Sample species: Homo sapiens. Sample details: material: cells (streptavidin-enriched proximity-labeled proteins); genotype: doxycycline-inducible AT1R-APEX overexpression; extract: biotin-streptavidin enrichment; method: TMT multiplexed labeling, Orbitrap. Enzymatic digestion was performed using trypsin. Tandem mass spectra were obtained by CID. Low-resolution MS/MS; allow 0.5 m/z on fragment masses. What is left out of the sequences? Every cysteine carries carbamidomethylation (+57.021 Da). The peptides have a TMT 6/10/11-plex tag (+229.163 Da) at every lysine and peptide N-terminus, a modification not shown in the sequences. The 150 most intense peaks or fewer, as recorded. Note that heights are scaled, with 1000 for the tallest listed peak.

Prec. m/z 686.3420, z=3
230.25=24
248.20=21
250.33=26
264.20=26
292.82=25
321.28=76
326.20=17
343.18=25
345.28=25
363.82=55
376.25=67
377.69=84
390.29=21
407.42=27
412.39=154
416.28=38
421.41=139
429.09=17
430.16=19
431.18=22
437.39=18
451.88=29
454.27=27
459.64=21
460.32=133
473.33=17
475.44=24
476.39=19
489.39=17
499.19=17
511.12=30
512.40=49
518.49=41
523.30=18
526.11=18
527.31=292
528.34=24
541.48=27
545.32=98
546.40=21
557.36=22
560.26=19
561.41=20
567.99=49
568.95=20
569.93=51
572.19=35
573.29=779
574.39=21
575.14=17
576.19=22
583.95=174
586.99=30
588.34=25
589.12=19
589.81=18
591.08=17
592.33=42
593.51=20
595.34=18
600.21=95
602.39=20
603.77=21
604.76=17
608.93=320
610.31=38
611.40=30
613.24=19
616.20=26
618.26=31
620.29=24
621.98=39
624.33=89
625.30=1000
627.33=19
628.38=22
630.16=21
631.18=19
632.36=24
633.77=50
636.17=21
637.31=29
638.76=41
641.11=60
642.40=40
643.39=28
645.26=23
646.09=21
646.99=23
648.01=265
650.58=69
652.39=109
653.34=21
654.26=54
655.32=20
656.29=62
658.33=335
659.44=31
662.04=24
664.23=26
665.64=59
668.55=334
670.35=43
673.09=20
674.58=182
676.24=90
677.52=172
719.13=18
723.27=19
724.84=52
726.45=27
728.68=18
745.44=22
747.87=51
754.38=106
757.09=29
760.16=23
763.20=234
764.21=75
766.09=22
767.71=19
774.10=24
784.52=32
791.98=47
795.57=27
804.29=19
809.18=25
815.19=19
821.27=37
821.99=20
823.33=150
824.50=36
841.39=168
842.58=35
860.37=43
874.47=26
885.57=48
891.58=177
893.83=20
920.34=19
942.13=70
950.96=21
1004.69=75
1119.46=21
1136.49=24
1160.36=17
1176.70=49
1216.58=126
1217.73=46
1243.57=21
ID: CHGGLSPDLQSMEQIR [99%]
Modified residues: only the fixed ones | Molecular formula: C82[13C]4H142N25[15N]O28S2 | Theoretical neutral mass: 2056.0033 Da | Intensity explained: 33% | Bond coverage: 9 of 15 | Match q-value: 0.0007 | Measured neutral mass: 2056.004 Da | Specificity: one end was not made by the enzyme | Order not fixed by the main ion series: H2-L5, D8-L9, Q14-R16
Peaks accounted for:
y5-H2O 658.33
y10 2+ 608.93
b10 2+ 648.01
y6 763.20
y7 891.58
b9 2+ 583.95
b6 841.39
b6-H2O 2+ 412.39
b6-H2O 823.33
b6 2+ 421.41
y10 1216.58
y11 2+ 652.39
b5 754.38
y4 545.32
y10-H2O 2+ or y10-NH3 2+ 600.21
y5 676.24
b5 2+ 377.69
y6 iso1 764.21
y10 iso1 1217.73
y3 416.28
b6-H2O iso1 824.50
b6 iso1 842.58
y5-H2O iso1 659.44
b1 390.29
y4 iso1 546.40
y9 1119.46